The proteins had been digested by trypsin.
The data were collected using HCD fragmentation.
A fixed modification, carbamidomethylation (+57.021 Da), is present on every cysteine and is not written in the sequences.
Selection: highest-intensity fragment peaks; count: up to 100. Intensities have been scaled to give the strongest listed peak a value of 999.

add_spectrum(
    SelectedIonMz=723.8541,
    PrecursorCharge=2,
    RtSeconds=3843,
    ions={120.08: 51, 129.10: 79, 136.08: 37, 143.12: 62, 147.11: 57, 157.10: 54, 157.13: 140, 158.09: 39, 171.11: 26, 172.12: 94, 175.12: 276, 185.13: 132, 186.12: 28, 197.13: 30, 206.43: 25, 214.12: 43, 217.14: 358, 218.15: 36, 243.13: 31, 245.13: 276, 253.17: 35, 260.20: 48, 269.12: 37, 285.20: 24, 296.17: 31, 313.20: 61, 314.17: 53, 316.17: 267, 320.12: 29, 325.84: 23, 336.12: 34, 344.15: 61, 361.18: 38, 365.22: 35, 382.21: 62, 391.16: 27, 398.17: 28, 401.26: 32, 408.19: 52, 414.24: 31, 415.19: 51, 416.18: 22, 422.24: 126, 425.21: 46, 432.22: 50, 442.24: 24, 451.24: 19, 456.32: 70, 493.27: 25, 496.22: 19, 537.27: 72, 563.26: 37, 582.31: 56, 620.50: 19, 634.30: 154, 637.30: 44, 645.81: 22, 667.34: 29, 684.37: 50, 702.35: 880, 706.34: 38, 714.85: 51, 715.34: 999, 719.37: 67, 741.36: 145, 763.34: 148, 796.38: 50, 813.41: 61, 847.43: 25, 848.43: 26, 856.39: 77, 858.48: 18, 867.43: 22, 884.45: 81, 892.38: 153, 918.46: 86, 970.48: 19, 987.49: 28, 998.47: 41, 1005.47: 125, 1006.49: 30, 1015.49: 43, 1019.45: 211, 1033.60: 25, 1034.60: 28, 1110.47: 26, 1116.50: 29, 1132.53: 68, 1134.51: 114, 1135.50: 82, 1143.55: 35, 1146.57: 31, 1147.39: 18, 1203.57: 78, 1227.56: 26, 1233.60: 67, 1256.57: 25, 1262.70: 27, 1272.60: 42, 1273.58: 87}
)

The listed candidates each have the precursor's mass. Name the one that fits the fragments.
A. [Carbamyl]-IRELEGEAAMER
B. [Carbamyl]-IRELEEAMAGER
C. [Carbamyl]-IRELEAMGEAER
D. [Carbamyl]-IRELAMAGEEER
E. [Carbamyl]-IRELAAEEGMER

B = [Carbamyl]-IRELEEAMAGER.

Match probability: 99%
Fragment ions:
m/z 175.12: y(1)+
m/z 361.18: y(3)+
m/z 432.22: y(4)+
m/z 563.26: y(5)+
m/z 634.30: y(6)+
m/z 763.34: y(7)+
m/z 892.38: y(8)+
m/z 1005.47: y(9)+
m/z 1134.51: y(10)+
m/z 645.81: y(11)++
m/z 157.10: b(1)+
m/z 313.20: b(2)+
m/z 442.24: b(3)+
m/z 684.37: b(5)+
m/z 813.41: b(6)+
m/z 884.45: b(7)+
m/z 1015.49: b(8)+
m/z 1143.55: b(10)+
m/z 1272.60: b(11)+
m/z 158.09: y(1)-NH3+
m/z 344.15: y(3)-NH3+
m/z 415.19: y(4)-NH3+
m/z 1116.50: y(10)-H2O+
m/z 1273.58: y(11)-NH3+
m/z 637.30: y(11)-NH3++
m/z 296.17: b(2)-NH3+
m/z 425.21: b(3)-NH3+
m/z 667.34: b(5)-NH3+
m/z 796.38: b(6)-NH3+
m/z 867.43: b(7)-NH3+
m/z 998.47: b(8)-NH3+
m/z 129.10: a(1)+
m/z 285.20: a(2)+
m/z 414.24: a(3)+
m/z 714.85: p-H2O++
m/z 715.34: p-NH3++
m/z 243.13: int EL